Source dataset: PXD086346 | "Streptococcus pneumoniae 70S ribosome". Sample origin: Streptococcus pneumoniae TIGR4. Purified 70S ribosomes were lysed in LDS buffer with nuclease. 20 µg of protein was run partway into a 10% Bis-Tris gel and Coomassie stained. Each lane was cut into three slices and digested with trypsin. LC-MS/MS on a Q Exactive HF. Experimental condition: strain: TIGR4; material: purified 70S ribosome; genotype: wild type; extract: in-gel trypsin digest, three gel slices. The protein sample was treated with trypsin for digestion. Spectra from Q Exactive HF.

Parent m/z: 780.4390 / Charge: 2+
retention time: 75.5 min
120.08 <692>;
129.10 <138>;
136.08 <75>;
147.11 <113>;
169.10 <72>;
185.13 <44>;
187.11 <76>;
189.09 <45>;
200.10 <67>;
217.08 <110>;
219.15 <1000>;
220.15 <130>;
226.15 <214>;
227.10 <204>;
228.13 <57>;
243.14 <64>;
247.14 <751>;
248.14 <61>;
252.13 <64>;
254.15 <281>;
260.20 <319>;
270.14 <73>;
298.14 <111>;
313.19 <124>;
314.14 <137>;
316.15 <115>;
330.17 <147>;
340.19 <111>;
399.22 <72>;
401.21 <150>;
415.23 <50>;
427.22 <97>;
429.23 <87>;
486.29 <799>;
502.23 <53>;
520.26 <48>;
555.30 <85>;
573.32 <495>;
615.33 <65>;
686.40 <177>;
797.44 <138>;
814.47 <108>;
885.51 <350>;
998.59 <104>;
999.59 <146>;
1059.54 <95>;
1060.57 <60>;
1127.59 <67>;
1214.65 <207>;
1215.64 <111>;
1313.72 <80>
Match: VFVSELAQISPELK
Certainty: 99%
Close rivals: none in contention
Modifications: none
Elemental formula: C72H118N16O22
Taxon: Streptococcus pneumoniae
Observed mass: 1558.863 Da
Marked peaks:
120.08 → F immonium
129.10 → y1-H2O
147.11 → y1
169.10 → VS-H2O internal
185.13 → LA internal
187.11 → VS internal
189.09 → SE-CO internal
200.10 → AQ internal
217.08 → SE internal
219.15 → a2
227.10 → PE internal
243.14 → EL internal
247.14 → b2
260.20 → y2
313.19 → LAQ internal
314.14 → SPE internal
330.17 → SEL internal
340.19 → PEL internal
399.22 → y7-NH3 2+
415.23 → b4-H2O
427.22 → ISPE internal
429.23 → VSEL internal
486.29 → y4
573.32 → y5
686.40 → y6
797.44 → y7-NH3
814.47 → y7
885.51 → y8
998.59 → y9
1214.65 → y11
1313.72 → y12